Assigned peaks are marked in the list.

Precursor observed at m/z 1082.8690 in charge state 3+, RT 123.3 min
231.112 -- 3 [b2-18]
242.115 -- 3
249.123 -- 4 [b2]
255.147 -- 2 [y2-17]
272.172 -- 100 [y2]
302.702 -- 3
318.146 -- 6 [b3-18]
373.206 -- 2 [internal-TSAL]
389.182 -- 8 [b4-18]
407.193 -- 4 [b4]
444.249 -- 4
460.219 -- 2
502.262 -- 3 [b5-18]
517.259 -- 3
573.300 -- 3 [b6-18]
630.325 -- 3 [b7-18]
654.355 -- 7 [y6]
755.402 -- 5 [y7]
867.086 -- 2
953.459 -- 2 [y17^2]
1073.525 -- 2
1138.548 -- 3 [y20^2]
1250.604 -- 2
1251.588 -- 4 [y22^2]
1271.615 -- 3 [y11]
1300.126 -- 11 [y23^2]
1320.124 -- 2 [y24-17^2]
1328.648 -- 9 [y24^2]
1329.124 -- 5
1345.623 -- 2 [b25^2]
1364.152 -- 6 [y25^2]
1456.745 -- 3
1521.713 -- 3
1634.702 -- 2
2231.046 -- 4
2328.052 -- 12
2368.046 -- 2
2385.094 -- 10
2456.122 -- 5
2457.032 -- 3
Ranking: {"FTSALAGPPELQEGQQAHLEC[Carbamidomethyl]QVTPVADPR": 0.90}
Modified residues: carbamidomethylation on C21
Elemental formula: C140H220N40O47S
Calculated mass: 3245.5775 Da
Precursor error: +2.4 ppm
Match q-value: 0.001
From protein: Kettin homolog (ketn-1, V6CLP5)
Location: 3586-3615
Protein's organism: Caenorhabditis elegans

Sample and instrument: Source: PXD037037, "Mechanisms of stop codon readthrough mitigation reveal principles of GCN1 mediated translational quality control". Species in the dataset: Caenorhabditis elegans and Homo sapiens. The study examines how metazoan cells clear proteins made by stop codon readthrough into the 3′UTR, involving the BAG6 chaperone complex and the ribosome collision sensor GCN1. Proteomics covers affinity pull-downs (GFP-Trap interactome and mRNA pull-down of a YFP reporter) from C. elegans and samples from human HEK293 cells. The peptides come from proteins digested with trypsin. Instrument: Q Exactive HF; fragmentation: HCD.